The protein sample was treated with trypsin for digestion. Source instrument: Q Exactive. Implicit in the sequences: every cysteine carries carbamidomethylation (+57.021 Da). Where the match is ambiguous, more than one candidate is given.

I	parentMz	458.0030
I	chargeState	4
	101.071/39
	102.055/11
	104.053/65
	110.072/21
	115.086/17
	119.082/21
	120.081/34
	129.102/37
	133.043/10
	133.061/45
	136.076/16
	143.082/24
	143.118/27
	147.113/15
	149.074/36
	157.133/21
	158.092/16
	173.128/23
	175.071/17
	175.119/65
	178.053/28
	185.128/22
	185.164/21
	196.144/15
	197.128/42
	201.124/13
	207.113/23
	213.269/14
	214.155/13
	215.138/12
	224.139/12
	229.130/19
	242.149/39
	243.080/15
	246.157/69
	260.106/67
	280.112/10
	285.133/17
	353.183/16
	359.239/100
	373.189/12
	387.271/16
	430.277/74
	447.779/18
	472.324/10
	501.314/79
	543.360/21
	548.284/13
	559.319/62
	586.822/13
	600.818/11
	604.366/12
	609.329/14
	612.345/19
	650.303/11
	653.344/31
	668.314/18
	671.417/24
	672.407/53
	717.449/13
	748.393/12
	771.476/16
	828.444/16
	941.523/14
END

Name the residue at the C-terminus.
R, that is, arginine.

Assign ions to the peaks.
175.119 y1 +R | 246.157 y2 +A | 359.239 y3 +L | 430.277 y4 +A | 501.314 y5 +A | 260.106 b2 +MQ | 373.189 b3 +L | 600.818 b10^2 | 158.092 y1-NH3 | 229.130 y2-NH3 | 612.345 y6-NH3 | 243.080 b2-NH3 | 101.071 imm Q | 102.055 imm E | 104.053 imm M

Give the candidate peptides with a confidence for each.
MQLAKKEEELQAALAR
Confidence in the match: almost certain, 99%
Lower-ranked matches: none found

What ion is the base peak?
The ion y3 gives the peak at m/z 359.239; it corresponds to the last 3 residues (LAR), charge 1+.

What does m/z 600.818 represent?
m/z 600.818 corresponds to b10^2, i.e. the first 10 residues (MQLAKKEEEL), charge 2+.

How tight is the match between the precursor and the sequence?
Calculated m/z 458.0042 implies an error of -2.6 ppm.